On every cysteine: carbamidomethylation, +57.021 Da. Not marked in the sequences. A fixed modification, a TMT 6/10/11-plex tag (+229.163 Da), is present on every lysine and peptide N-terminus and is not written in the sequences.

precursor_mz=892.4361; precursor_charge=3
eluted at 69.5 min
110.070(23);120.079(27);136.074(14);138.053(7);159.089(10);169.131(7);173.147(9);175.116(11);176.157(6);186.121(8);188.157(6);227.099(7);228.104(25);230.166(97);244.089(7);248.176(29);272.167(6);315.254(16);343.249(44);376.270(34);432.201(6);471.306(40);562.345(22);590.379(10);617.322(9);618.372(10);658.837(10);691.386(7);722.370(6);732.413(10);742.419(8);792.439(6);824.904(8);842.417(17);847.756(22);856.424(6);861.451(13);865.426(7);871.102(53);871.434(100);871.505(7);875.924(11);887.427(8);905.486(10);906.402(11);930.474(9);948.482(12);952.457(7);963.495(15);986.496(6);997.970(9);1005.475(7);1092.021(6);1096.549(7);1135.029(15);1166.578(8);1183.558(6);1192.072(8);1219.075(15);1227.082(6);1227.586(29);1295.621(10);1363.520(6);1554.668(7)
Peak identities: y1+ 376.27, y2+ 562.35, y3+ 691.39, y6+ 963.50, y8++ 617.32, b1+ 343.25, b2+ 471.31, b3+ 618.37, b4+ 732.41, b5+ 861.45, b6+ 948.48, b8+ 1166.58, b9+ 1295.62, b6-H2O+ 930.47, a1+ 315.25, a3+ 590.38, parent-CH4SO+++ 871.10, imm. F 120.08, imm. W 159.09, intact tag 230.17, parent-CH4SO+++ isotope 871.43
Interpretation: IQFNESFAEM(+15.99)NRGTNEWK
Probability correct: 0.99
Calculated monoisotopic mass: 2674.3215 Da; Matched intensity: 56%; Cleavages seen: 13 of 17; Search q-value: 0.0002; Taxon: Mus musculus; Neutral mass: 2674.286 Da; Residues the ladder does not order: F7-A8, N11-R12, G13-N15

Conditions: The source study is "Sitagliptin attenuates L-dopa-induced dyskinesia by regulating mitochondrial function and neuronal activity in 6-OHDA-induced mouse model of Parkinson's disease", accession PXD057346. Taxon: Mus musculus. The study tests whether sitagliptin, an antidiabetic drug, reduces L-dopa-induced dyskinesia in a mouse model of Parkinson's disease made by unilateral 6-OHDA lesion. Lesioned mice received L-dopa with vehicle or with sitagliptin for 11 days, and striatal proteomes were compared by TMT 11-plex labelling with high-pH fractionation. Recorded for this sample: run type: fraction series; material: striatum; mixed conditions: vehicle + L-dopa and sitagliptin + L-dopa; fraction: fraction 07. Protein digestion was performed with trypsin. Instrument used: Orbitrap Exploris 240. Fragmentation used: HCD.